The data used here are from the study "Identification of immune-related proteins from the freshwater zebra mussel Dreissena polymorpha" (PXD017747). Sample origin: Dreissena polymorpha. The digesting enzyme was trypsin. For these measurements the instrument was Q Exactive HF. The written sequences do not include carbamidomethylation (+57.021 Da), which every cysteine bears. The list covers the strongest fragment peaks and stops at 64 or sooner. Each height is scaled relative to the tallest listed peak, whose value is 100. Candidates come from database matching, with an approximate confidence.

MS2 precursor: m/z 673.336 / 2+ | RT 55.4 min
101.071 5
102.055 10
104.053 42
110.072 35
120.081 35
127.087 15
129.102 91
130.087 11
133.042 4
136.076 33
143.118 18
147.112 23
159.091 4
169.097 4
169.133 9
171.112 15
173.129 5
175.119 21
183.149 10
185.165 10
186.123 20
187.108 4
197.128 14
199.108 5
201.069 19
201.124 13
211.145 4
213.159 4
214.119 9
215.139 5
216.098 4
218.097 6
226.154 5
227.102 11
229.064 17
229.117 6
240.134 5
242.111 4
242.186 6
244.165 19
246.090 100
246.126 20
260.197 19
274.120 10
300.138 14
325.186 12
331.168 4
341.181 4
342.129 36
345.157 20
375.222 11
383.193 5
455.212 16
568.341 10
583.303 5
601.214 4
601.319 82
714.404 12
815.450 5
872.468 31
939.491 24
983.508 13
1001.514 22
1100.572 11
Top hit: MNVEGTLPEDLK (confidence 0.99)
Mods: none
Molecular formula: C57H96N14O21S
Theoretical neutral mass: 1344.6595 Da
Share of listed intensity explained: 64%
Precursor neutral mass: 1344.657 Da
Stretches of unproven order: M1-N2, P8-E9
Annotated peaks:
imm. E	102.055
imm. M	104.053
y1-H2O	129.102
y1-NH3	130.087
y1	147.112
internal LP-CO	183.149
internal NV-CO	186.123
internal TL-H2O	197.128
internal PE-CO	199.108
internal VE-CO	201.124
internal LP	211.145
internal NV	214.119
internal TL	215.139
a2	218.097
internal PE	227.102
b2-NH3	229.064
internal VE	229.117
y2-H2O	242.186
b2	246.090
y2	260.197
internal PED	342.129
b3	345.157
y3	375.222
internal LPED	455.212
y5-H2O	583.303
y5	601.319
y6	714.404
y7	815.450
y8	872.468
y9-H2O	983.508
y9	1001.514
y10	1100.572